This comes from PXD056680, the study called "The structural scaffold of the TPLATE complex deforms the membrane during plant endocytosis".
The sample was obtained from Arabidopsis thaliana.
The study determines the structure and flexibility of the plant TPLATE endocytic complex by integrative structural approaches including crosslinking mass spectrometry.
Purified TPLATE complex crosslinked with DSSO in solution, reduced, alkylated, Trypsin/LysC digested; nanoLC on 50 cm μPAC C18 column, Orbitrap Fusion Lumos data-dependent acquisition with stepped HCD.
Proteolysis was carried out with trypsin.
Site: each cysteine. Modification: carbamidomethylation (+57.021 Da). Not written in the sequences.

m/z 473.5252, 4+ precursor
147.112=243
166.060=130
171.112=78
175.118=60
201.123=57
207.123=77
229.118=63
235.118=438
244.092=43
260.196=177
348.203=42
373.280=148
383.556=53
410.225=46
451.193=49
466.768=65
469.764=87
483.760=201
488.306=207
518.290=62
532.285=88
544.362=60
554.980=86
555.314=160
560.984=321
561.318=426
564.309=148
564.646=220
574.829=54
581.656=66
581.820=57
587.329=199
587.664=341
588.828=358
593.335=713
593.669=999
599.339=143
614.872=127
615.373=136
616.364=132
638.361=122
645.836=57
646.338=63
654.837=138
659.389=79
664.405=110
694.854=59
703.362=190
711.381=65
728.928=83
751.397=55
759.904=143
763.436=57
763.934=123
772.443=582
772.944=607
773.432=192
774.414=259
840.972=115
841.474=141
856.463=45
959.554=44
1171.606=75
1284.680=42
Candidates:
* LPHSEVLRPFVQDLLK - 99%
Mods: none
Chemical formula: C88H143N23O23
Monoisotopic mass: 1890.0727 Da
Matched intensity: 61%
Bonds covered: 13 of 15
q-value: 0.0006
Neutral mass: 1890.072 Da
Peak annotations: 147.112 y1; 260.196 y2; 373.280 y3; 488.306 y4; 616.364 y5; 959.554 y8; 614.872 y10 2+; 664.405 y11 2+; 728.928 y12 2+; 772.443 y13 2+; 840.972 y14 2+; 560.984 y14 3+; 593.335 y15 3+; 348.203 b3; 466.768 b8 2+; 588.828 b10 2+; 638.361 b11 2+; 759.904 b13 2+; 599.339 y5-NH3; 763.436 y13-H2O 2+; 763.934 y13-NH3 2+; 751.397 b13-NH3 2+; 451.193 internal-PHSE; 561.318 y14 3+ M+1; 593.669 y15 3+ M+1; 615.373 y10 2+ M+1; 772.944 y13 2+ M+1; 841.474 y14 2+ M+1